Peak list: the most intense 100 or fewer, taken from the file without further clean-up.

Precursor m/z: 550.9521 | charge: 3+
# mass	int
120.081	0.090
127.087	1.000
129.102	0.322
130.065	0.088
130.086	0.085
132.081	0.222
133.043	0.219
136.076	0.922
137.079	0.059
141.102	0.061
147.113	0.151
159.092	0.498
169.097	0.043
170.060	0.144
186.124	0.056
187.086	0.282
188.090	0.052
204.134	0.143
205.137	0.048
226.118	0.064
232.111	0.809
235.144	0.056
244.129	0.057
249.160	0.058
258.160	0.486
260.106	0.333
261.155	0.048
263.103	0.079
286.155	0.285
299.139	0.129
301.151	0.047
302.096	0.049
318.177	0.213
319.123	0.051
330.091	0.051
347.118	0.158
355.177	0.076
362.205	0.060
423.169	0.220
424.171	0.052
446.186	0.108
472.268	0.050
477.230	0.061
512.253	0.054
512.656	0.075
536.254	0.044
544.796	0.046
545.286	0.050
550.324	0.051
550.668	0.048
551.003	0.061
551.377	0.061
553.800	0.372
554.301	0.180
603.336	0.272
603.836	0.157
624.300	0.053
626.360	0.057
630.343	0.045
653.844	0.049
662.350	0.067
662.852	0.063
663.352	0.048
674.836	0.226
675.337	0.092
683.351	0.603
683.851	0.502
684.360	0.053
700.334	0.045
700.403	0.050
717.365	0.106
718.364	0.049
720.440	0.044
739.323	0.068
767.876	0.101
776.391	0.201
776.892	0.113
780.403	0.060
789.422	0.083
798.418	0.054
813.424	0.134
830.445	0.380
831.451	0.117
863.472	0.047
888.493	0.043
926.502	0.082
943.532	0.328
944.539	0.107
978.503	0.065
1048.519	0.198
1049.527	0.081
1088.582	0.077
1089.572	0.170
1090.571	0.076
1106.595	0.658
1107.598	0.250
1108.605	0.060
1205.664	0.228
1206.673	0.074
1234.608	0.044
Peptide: VWC[+57.0215]VYILRQDNGK - 99%
Mods: carbamidomethylation on C3
Chemical formula: C74H115N21O20S
Precursor mass error: -0.2 ppm
Cleavages seen: 10 of 12
Stretches of unproven order: R8-D10
Fragment annotation: y1-H2O (129.102), y1-NH3 (130.086), imm C(cam) (133.043), imm Y (136.076), imm Y iso1 (137.079), y1 (147.113), imm W (159.092), y2-H2O (186.124), y2 (204.134), y2 iso1 (205.137), int C[+57.0215]V-CO (232.111), a2 (258.160), int C[+57.0215]V (260.106), b2 (286.155), y3-NH3 (301.151), y3 (318.177), int WC[+57.0215]-CO (319.123), int WC[+57.0215] (347.118), int C[+57.0215]VY (423.169), int C[+57.0215]VY iso1 (424.171), b3 (446.186), y8 2+ (472.268), int C[+57.0215]VYI (536.254), y9-H2O 2+ (544.796), y9 2+ (553.800), y9 2+ iso1 (554.301), y10 2+ (603.336), y10 2+ iso1 (603.836), y11-NH3 2+ (674.836), y11-NH3 2+ iso1 (675.337), y11 2+ (683.351), y11 2+ iso1 (683.851), y6-NH3 (700.334), y6 (717.365), y6 iso1 (718.364), y12-NH3 2+ (767.876), y12 2+ (776.391), y12 2+ iso1 (776.892), y7-NH3 (813.424), y7 (830.445), y7 iso1 (831.451), y8-NH3 (926.502), y8 (943.532), y8 iso1 (944.539), y9-H2O (1088.582), y9-NH3 (1089.572), y9-NH3 iso1 (1090.571), y9 (1106.595), y9 iso1 (1107.598), y9 iso2 (1108.605), y10 (1205.664), y10 iso1 (1206.673)

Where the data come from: Enzyme: trypsin. These are HCD spectra acquired on Orbitrap Exploris 480.